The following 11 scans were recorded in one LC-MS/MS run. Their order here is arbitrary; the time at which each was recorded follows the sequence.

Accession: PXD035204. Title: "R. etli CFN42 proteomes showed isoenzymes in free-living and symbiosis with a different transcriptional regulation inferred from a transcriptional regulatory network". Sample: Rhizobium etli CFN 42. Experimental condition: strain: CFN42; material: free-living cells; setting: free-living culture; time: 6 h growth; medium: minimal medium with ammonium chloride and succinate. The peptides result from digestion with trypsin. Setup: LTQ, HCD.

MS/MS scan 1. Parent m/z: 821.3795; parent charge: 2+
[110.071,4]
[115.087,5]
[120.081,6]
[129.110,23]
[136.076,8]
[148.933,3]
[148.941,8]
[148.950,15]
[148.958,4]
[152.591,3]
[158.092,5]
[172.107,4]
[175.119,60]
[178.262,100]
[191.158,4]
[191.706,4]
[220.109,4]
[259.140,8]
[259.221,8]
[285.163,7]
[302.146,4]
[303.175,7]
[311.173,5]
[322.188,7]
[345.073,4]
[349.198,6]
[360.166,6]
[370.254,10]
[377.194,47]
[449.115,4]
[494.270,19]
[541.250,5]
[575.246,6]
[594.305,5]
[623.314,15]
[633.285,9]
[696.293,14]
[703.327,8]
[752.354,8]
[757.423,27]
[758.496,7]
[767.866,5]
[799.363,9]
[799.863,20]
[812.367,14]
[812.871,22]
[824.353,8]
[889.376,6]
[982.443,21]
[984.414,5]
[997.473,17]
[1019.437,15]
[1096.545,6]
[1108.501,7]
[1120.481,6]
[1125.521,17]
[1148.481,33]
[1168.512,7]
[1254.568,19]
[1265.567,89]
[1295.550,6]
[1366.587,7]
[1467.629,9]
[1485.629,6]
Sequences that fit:
  YGRPGETEEEFATR (0.99)
What each peak is: 120.081 = F immonium | 136.076 = Y immonium | 158.092 = y1-17 | 175.119 = y1 | 259.140 = y2-17 | 349.198 = a3 | 360.166 = b3-17 | 377.194 = b3 | 494.270 = y4 | 623.314 = y5 | 633.285 = y11^2 | 752.354 = y6 | 812.367 = precursor-18^2 | 812.871 = precursor-17^2 | 982.443 = y8 | 1019.437 = b9 | 1120.481 = a10 | 1148.481 = b10 | 1168.512 = y10 | 1265.567 = y11 | 1295.550 = b11 | 1366.587 = b12 | 1467.629 = b13
tR = 57.1 min

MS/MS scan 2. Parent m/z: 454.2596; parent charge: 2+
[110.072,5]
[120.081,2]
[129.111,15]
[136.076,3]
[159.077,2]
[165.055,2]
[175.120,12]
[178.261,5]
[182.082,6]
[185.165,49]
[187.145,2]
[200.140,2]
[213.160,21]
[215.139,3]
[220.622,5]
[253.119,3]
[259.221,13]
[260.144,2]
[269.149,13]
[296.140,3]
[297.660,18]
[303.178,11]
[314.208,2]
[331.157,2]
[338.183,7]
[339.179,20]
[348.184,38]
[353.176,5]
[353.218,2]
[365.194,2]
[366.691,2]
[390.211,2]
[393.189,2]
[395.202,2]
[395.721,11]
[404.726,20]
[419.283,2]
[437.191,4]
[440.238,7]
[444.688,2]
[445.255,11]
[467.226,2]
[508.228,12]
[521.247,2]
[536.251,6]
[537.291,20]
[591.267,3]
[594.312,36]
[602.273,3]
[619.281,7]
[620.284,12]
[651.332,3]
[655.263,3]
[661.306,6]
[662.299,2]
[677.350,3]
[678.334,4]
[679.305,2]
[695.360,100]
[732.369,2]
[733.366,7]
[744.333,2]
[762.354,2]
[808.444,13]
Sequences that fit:
  VLTGPHGAR (0.99)
What each peak is: 110.072 = H immonium | 159.077 = int. TG | 175.120 = y1 | 185.165 = a2 | 187.145 = int. LT-28 | 213.160 = b2 | 215.139 = int. LT | 220.622 = y4^2 | 269.149 = y5^2 | 297.660 = y6^2 | 303.178 = y3 | 314.208 = b3 | 339.179 = y7-18^2 | 348.184 = y7^2 | 353.218 = b4-18 | 393.189 = int. TGPH | 395.721 = y8-18^2 | 404.726 = y8^2 | 440.238 = y4 | 445.255 = precursor-18^2 | 537.291 = y5 | 594.312 = y6 | 677.350 = y7-18 | 678.334 = y7-17 | 695.360 = y7 | 808.444 = y8
tR = 28.7 min

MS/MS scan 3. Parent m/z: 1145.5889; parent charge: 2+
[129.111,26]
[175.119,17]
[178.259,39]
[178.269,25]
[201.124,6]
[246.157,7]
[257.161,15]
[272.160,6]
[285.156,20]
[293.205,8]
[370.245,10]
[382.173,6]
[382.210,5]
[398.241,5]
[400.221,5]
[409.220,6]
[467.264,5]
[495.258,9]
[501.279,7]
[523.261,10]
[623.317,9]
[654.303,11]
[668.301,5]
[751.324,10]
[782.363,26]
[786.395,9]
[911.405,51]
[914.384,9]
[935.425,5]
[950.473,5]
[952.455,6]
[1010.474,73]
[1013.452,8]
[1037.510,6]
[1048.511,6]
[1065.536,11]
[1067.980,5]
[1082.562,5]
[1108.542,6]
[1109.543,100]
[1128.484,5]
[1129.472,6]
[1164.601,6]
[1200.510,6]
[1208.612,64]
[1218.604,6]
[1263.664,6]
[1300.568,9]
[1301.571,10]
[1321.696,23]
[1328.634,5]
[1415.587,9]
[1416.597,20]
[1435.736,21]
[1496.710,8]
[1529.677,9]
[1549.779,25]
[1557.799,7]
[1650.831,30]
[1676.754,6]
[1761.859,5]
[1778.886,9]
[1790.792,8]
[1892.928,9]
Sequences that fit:
  GGGILNQTNNLVVVEQMNYAR (0.99)
What each peak is: 175.119 = y1 | 246.157 = y2 | 257.161 = a4 | 285.156 = b4 | 370.245 = a5 | 398.241 = b5 | 409.220 = y3 | 495.258 = b6-17 | 523.261 = y4 | 623.317 = b7-17 | 654.303 = y5 | 782.363 = y6 | 911.405 = y7 | 952.455 = b10-17 | 1010.474 = y8 | 1065.536 = b11-17 | 1082.562 = b11 | 1109.543 = y9 | 1164.601 = b12-17 | 1208.612 = y10 | 1263.664 = b13-17 | 1321.696 = y11 | 1435.736 = y12 | 1549.779 = y13 | 1650.831 = y14 | 1761.859 = y15-17 | 1778.886 = y15 | 1892.928 = y16
tR = 150.3 min

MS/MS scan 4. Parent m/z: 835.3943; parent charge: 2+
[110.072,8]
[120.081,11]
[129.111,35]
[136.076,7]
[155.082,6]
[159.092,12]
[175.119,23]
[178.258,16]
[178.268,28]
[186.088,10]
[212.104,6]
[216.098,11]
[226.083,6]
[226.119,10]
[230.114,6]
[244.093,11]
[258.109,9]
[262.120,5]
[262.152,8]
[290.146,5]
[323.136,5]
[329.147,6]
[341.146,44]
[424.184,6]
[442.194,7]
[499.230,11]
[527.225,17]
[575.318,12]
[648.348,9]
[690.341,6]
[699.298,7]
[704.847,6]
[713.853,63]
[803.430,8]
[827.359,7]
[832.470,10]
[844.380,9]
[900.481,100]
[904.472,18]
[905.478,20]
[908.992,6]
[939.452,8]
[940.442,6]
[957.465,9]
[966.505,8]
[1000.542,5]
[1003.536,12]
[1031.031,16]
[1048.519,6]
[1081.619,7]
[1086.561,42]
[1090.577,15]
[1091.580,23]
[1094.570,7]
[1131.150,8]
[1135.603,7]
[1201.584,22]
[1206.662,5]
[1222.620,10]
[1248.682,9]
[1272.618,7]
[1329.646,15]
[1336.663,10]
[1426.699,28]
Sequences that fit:
  NEPGADWPLDELASR (0.99)
What each peak is: 155.082 = int. PG | 159.092 = W immonium | 175.119 = y1 | 216.098 = a2 | 226.083 = b2-18 | 226.119 = int. PGA | 244.093 = b2 | 262.152 = y2 | 323.136 = b3-18 | 341.146 = b3 | 527.225 = int. PGADW | 575.318 = y5 | 690.341 = y6 | 704.847 = y13-18^2 | 713.853 = y13^2 | 803.430 = y7 | 900.481 = y8 | 1086.561 = y9 | 1201.584 = y10 | 1272.618 = y11 | 1329.646 = y12 | 1426.699 = y13
tR = 150.4 min

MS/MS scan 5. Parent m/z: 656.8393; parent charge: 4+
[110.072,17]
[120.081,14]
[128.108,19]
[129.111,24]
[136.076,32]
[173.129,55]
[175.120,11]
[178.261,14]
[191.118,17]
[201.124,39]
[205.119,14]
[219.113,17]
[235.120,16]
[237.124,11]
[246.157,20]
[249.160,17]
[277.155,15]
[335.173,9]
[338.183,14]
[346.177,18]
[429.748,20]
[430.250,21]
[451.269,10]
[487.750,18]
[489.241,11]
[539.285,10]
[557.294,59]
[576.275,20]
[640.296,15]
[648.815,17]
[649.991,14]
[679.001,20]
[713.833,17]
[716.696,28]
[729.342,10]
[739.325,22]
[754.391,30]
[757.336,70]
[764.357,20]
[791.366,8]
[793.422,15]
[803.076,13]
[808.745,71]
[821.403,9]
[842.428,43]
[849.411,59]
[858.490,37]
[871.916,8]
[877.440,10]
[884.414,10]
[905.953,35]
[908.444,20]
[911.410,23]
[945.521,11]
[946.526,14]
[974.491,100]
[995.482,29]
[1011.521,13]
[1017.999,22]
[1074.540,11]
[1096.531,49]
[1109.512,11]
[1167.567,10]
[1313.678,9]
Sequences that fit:
  VTYLLSHLGLTGEEHPSTLSGGEAR (0.99)
What each peak is: 110.072 = H immonium | 136.076 = Y immonium | 173.129 = a2 | 175.120 = y1 | 201.124 = b2 | 235.120 = int. HP | 246.157 = y2 | 249.160 = int. YL-28 | 277.155 = int. YL | 338.183 = int. LSH | 346.177 = b3-18 | 451.269 = int. LLSH | 487.750 = y10^2 | 489.241 = y5 | 576.275 = y6 | 649.991 = y19^3 | 679.001 = y20^3 | 713.833 = y14^2 | 716.696 = y21^3 | 754.391 = y22^3 | 764.357 = y15^2 | 808.745 = y23^3 | 842.428 = y24^3 | 849.411 = y17^2 | 877.440 = y9 | 905.953 = y18^2 | 974.491 = y10 | 1017.999 = y20^2 | 1074.540 = y21^2
tR = 119.0 min

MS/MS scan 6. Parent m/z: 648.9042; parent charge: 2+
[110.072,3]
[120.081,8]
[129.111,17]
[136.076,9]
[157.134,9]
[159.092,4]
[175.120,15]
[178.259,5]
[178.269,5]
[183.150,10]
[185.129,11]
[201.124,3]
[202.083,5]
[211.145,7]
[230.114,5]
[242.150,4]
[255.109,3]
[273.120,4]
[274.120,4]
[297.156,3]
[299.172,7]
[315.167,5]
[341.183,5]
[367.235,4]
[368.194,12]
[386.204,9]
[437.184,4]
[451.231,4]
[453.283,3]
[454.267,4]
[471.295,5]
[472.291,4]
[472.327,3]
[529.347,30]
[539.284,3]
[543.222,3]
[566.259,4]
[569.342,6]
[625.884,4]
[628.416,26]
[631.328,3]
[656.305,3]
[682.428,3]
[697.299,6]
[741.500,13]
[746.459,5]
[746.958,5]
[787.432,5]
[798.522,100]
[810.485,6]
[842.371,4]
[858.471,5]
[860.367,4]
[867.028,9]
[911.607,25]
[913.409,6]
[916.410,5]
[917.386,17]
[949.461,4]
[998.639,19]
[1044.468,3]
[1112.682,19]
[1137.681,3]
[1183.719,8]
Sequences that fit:
  IANSLGLVGALIR (0.99)
What each peak is: 157.134 = a2 | 175.120 = y1 | 185.129 = b2 | 201.124 = int. SL | 202.083 = int. NS | 242.150 = int. GAL | 255.109 = int. ANS-18 | 273.120 = int. ANS | 297.156 = int. NSL-18 | 299.172 = b3 | 315.167 = int. NSL | 368.194 = b4-18 | 386.204 = b4 | 472.327 = y4 | 529.347 = y5 | 539.284 = b6-17 | 628.416 = y6 | 741.500 = y7 | 798.522 = y8 | 911.607 = y9 | 998.639 = y10 | 1112.682 = y11 | 1183.719 = y12
tR = 157.9 min

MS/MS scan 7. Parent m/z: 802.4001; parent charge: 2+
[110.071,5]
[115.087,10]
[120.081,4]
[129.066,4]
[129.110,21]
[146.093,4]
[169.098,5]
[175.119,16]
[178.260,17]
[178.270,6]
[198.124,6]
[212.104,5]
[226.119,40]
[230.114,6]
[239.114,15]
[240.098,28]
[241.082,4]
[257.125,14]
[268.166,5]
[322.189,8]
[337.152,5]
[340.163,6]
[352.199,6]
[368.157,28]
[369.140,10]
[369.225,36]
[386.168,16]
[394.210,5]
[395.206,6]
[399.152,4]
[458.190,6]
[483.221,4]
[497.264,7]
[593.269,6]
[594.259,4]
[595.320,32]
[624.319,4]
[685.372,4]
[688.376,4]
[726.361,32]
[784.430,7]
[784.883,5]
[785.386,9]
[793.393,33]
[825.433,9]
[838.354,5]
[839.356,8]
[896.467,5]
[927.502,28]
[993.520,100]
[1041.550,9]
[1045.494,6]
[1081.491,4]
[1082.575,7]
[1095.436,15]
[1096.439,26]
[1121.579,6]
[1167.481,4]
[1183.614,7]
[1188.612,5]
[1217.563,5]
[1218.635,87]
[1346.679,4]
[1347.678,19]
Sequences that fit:
  QQEPQPAVMPEPPR (0.99)
What each peak is: 169.098 = int. PA | 175.119 = y1 | 198.124 = int. PQ-28 | 226.119 = int. PQ | 239.114 = b2-18 | 240.098 = b2-17 | 257.125 = b2 | 268.166 = int. PAV | 352.199 = y3-17 | 368.157 = b3-18 | 369.140 = b3-17 | 369.225 = y3 | 386.168 = b3 | 394.210 = int. PQPA | 483.221 = b4 | 497.264 = y9^2 | 593.269 = b5-18 | 595.320 = y5 | 624.319 = int. PQPAVM | 726.361 = y6 | 793.393 = precursor-18^2 | 825.433 = y7 | 896.467 = y8 | 993.520 = y9 | 1121.579 = y10 | 1217.563 = b11-18 | 1218.635 = y11 | 1347.678 = y12
tR = 85.0 min

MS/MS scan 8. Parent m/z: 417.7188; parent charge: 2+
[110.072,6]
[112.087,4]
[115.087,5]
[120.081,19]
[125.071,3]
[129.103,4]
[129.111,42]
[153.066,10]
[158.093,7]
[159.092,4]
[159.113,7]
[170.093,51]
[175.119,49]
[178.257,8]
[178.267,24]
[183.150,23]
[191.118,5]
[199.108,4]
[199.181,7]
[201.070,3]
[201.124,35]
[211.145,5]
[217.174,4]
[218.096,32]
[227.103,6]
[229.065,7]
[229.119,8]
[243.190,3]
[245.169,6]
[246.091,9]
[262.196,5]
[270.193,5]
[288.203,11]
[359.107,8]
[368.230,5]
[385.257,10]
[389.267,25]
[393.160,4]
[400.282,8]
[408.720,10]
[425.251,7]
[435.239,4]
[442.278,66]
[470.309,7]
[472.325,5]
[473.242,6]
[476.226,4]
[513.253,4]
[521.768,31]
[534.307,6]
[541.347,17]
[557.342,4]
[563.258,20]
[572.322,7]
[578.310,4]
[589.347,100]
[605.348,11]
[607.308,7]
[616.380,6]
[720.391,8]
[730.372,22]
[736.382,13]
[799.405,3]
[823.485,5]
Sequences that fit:
  NMFGPIR (0.99)
What each peak is: 112.087 = R-17 immonium | 120.081 = F immonium | 158.093 = y1-17 | 175.119 = y1 | 183.150 = int. PI-28 | 211.145 = int. PI | 218.096 = a2 | 229.065 = b2-17 | 246.091 = b2 | 270.193 = y2-18 | 288.203 = y2 | 368.230 = y3-17 | 385.257 = y3 | 393.160 = b3 | 425.251 = y4-17 | 442.278 = y4 | 572.322 = y5-17 | 589.347 = y5 | 720.391 = y6
tR = 84.8 min

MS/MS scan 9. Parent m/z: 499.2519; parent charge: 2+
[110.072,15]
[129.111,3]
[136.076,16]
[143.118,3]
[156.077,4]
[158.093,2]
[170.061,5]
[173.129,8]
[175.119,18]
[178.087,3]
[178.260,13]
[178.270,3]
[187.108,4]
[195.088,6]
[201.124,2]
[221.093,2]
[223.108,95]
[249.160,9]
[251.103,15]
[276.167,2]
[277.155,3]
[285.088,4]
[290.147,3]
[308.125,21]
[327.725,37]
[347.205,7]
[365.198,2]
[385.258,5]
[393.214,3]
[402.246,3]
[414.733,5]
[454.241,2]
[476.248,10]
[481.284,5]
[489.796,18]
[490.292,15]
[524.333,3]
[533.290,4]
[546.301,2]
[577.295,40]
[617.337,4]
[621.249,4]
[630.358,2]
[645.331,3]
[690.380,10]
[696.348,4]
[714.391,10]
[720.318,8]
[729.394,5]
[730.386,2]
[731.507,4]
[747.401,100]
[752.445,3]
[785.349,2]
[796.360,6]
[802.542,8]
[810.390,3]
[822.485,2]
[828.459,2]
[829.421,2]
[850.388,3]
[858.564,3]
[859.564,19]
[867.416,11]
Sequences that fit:
  SYGLTEATR (0.99)
What each peak is: 136.076 = Y immonium | 158.093 = y1-17 | 175.119 = y1 | 221.093 = int. YG | 223.108 = a2 | 251.103 = b2 | 276.167 = y2 | 308.125 = b3 | 347.205 = y3 | 365.198 = y7-18^2 | 476.248 = y4 | 577.295 = y5 | 690.380 = y6 | 729.394 = y7-18 | 747.401 = y7
Another precursor seems to contribute: MGNYMVQR/2 at m/z 499.73, with 402.246 = y3 | 533.290 = y4 | 696.348 = y5 | 810.390 = y6 | 867.416 = y7
tR = 52.9 min

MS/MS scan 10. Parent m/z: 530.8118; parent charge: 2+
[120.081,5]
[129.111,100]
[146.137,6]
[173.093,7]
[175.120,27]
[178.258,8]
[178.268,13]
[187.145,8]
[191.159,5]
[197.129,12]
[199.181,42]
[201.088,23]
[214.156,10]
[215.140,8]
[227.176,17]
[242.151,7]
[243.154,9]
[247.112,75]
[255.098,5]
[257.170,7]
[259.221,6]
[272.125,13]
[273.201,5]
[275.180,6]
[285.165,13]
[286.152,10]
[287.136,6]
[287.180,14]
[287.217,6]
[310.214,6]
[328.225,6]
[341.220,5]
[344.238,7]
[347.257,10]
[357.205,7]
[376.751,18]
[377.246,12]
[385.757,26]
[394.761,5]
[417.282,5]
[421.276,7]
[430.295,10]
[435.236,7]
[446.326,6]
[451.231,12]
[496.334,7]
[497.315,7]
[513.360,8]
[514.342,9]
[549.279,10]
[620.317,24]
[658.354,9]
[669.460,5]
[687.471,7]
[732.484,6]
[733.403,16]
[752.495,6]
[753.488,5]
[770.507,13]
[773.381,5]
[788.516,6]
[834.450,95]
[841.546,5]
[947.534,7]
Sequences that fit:
  IITLANPYR (0.99)
What each peak is: 175.120 = y1 | 199.181 = a2 | 227.176 = b2 | 310.214 = b3-18 | 328.225 = b3 | 435.236 = y3 | 549.279 = y4 | 620.317 = y5 | 733.403 = y6 | 834.450 = y7 | 947.534 = y8
tR = 96.4 min

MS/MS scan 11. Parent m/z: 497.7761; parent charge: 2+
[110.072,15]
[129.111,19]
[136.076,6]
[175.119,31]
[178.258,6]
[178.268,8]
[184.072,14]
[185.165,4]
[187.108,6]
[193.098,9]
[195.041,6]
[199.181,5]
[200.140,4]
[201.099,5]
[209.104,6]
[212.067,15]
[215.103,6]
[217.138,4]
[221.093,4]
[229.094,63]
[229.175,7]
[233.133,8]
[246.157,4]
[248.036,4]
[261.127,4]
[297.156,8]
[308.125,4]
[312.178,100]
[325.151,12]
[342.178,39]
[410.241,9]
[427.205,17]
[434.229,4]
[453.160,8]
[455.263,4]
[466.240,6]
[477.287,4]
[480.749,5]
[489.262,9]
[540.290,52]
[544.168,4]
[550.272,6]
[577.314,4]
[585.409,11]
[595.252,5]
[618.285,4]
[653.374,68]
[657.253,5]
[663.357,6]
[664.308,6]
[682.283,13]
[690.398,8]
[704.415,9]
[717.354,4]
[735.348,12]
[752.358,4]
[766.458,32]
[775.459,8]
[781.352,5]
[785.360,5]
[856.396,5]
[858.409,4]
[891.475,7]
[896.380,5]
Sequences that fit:
  NNLLIDHR (0.99)
What each peak is: 110.072 = H immonium | 175.119 = y1 | 201.099 = a2 | 212.067 = b2-17 | 229.094 = b2 | 312.178 = y2 | 325.151 = b3-17 | 342.178 = b3 | 427.205 = y3 | 455.263 = b4 | 489.262 = precursor-17^2 | 540.290 = y4 | 653.374 = y5 | 766.458 = y6
tR = 47.2 min